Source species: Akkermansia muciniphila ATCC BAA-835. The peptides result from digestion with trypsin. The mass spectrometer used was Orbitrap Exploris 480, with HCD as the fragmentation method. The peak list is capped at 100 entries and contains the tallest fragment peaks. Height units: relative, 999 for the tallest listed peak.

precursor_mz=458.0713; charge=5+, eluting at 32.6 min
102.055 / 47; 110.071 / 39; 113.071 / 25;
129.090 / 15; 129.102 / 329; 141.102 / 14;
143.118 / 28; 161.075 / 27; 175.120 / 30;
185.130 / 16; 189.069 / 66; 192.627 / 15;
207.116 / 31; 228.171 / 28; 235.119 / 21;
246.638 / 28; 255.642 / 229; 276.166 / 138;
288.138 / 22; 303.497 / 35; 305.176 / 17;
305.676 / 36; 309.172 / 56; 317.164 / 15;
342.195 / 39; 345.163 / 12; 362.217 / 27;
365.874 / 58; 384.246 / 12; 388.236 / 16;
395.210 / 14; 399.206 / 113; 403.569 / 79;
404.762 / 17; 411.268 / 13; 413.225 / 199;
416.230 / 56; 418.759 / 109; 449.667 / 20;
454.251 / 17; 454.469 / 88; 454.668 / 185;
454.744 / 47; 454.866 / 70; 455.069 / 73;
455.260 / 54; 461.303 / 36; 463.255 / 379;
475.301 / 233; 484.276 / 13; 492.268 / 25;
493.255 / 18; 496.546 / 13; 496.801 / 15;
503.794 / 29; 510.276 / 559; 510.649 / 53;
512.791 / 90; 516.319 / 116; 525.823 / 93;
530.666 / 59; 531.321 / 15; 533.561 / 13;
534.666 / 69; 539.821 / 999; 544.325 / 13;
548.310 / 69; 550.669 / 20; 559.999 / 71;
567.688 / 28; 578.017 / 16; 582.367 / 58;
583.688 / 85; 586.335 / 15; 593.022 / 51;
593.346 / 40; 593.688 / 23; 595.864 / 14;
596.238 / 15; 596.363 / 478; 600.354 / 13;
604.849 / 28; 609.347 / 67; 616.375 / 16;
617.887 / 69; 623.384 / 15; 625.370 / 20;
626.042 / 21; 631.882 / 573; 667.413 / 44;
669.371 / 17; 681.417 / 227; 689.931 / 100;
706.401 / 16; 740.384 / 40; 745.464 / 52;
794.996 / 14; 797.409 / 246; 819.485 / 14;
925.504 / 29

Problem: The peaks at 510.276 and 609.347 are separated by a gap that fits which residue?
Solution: The distance between the peaks is 99.071, which fits the residue mass of valine (V), 99.068.

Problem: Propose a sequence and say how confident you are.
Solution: ARRPELLLELAVKGMVPHTR
Assignment confidence: 99%

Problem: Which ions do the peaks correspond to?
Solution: [(539.821, "b9^2"), (631.882, "b11^2"), (510.276, "y4"), (596.363, "b10^2"), (463.255, "y8^2"), (797.409, "y7"), (475.301, "b8^2"), (255.642, "y4^2"), (681.417, "b12^2"), (413.225, "y3"), (454.668, "parent-NH3^5"), (276.166, "y2"), (516.319, "b14^3"), (399.206, "y7^2"), (418.759, "b7^2"), (512.791, "y9^2"), (454.469, "parent-H2O^5"), (403.569, "y11^3"), (455.069, "parent-NH3^5+2i"), (559.999, "b15^3"), (454.866, "parent-NH3^5+i"), (548.310, "y10^2"), (609.347, "y5"), (189.069, "int(GM)"), (365.874, "y10^3"), (309.172, "y8^3"), (416.230, "int(VKGM)"), (745.464, "b13^2"), (593.022, "b16^3"), (102.055, "imm E"), (454.744, "y8-NH3^2"), (740.384, "y6"), (110.071, "imm H"), (342.195, "y9^3"), (305.676, "b5^2"), (207.116, "y3^2"), (175.120, "y1"), (925.504, "y8"), (228.171, "int(VK)"), (246.638, "y4-H2O^2"), (604.849, "y11^2"), (161.075, "int(GM-CO)"), (362.217, "b6^2"), (492.268, "y4-H2O"), (288.138, "int(GMV)"), (235.119, "int(PH)"), (625.370, "b17^3"), (493.255, "y4-NH3"), (669.371, "y12^2"), (454.251, "y8-H2O^2"), (305.176, "y5^2"), (706.401, "b6-NH3"), (185.130, "int(LA)"), (317.164, "int(KGM)"), (192.627, "b3^2"), (819.485, "b7-NH3"), (395.210, "y3-H2O"), (484.276, "y13^3"), (384.246, "b3")]